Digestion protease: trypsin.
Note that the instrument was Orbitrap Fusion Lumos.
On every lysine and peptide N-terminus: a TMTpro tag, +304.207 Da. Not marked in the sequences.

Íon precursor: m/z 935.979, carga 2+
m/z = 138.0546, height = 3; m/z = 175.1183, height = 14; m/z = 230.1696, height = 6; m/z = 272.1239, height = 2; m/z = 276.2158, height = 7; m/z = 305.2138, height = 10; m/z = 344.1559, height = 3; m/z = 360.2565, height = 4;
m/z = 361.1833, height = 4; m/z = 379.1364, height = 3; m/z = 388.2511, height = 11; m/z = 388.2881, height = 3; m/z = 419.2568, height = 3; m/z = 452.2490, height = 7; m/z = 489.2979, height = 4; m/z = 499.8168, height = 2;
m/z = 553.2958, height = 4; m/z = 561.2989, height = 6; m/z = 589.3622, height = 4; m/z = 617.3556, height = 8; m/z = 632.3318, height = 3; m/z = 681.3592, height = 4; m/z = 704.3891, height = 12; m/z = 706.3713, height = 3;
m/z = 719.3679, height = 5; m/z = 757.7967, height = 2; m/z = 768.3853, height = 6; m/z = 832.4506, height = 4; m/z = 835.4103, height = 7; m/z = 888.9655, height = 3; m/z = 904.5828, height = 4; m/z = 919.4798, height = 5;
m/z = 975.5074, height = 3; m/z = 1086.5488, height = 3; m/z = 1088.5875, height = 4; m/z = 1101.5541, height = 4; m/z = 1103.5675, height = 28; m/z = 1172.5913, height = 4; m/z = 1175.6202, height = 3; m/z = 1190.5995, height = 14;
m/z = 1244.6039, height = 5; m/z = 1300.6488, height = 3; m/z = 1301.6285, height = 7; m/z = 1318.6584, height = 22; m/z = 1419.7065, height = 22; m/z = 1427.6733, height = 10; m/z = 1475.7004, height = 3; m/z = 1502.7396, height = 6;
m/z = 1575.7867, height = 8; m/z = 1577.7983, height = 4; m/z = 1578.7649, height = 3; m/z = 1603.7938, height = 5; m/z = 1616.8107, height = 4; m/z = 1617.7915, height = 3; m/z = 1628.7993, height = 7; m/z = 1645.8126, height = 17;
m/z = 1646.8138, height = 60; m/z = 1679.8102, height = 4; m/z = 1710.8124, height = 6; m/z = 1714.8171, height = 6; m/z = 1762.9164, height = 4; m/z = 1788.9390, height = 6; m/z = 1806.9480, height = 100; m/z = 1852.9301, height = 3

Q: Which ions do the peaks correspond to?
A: y1 (175.1183) | internal SPS (272.1239) | whole tag (305.2138) | y3-NH3 (344.1559) | y3 (361.1833) | b1 (452.2490) | b2-CH4SO (489.2979) | b2 (553.2958) | y5 (561.2989) | b3-CH4SO (617.3556) | y6 (632.3318) | b3 (681.3592) | b4-CH4SO (704.3891) | y7 (719.3679) | b4 (768.3853) | y8 (832.4506) | y9 (919.4798) | b7-CH4SO (975.5074) | y11-NH3 (1086.5488) | b8-CH4SO (1088.5875) | y11 (1103.5675) | y12-H2O (1172.5913) | b9-CH4SO (1175.6202) | y12 (1190.5995) | y13-H2O (1300.6488) | y13-NH3 (1301.6285) | y13 (1318.6584) | y14 (1419.7065) | b14-NH3 (1679.8102)

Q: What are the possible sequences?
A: M[Oxidation]TQSPSSLSASLGER (confident, 99%)